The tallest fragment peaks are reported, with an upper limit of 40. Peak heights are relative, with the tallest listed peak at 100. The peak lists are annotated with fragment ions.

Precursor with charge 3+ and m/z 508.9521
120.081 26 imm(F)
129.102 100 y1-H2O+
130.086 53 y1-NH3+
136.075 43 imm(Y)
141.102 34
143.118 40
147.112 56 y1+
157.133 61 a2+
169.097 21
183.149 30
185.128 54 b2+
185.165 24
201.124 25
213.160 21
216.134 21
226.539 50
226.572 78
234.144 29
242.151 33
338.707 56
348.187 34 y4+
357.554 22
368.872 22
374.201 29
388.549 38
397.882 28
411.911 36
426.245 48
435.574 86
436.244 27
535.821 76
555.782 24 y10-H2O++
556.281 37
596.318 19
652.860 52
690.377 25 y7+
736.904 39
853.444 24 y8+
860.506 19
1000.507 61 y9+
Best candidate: LAVLQFYKVDGSGK
Estimated probability: 90%
Elemental formula: C71H113N17O20
Matched intensity: 35%
Bond coverage: 6 of 13
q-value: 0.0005
Order not fixed by the main ion series: L1-A2, V3-Q5, K8-D10, G11-G13

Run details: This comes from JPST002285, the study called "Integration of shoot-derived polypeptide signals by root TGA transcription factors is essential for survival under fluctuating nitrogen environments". Origin (species): Arabidopsis thaliana. The study asks how root TGA1 and TGA4 transcription factors integrate shoot-derived nitrogen deficiency signals (CEPD1, CEPD2, CEPDL2) and sufficiency signals (GrxS1-S8) to regulate high-affinity nitrate uptake in Arabidopsis. Cleavage enzyme: trypsin. Fragmentation by HCD; spectra measured on Orbitrap Exploris 480.